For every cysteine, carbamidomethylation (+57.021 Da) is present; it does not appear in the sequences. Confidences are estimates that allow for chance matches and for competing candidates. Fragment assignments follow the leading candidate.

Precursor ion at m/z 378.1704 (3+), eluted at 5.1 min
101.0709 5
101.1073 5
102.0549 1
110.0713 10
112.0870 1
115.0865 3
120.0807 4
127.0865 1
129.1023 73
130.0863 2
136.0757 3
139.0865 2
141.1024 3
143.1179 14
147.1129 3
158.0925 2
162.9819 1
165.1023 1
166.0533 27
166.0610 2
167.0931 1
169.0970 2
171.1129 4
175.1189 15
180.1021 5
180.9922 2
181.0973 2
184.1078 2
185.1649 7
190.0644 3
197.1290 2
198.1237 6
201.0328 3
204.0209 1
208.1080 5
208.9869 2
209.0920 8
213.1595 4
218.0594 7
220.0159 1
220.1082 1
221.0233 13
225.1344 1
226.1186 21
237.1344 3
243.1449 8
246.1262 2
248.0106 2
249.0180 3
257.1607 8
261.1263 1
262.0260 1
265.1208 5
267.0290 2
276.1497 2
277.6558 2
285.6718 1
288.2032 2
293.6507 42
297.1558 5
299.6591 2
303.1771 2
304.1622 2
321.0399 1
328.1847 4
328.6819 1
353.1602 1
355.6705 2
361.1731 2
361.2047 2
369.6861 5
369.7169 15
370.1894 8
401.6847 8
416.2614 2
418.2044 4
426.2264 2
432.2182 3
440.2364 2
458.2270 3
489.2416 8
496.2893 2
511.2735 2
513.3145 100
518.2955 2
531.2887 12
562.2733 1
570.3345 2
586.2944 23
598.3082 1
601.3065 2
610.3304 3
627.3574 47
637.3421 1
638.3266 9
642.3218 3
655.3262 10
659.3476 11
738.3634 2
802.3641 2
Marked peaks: y1+ 175.1189; y2+ 303.1771; y3+ 440.2364; y4+ 511.2735; y5+ 598.3082; y5++ 299.6591; y6+ 655.3262; y7+ 802.3641; y7++ 401.6847; y8++ 458.2270; b2+ 218.0594; y1-NH3+ 158.0925; y7-CH4SO+ 738.3634; y7-CH4SO++ 369.6861; y8-CH4SO++ 426.2264; a2+ 190.0644; immonium Q 101.0709; immonium H 110.0713; immonium R-NH3 112.0870
Rank 1: GCIM[Oxidation]GSAHQR (0.90)
Modifications: oxidation on M4
Elemental formula: C43H73N17O15S2
Mass error: -1.7 ppm
Bonds covered: 8 of 9
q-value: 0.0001
Measured neutral mass: 1131.489 Da
Order not fixed by the main ion series: G1-C2

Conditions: Digestion: trypsin. These are HCD spectra acquired on Orbitrap Exploris 480.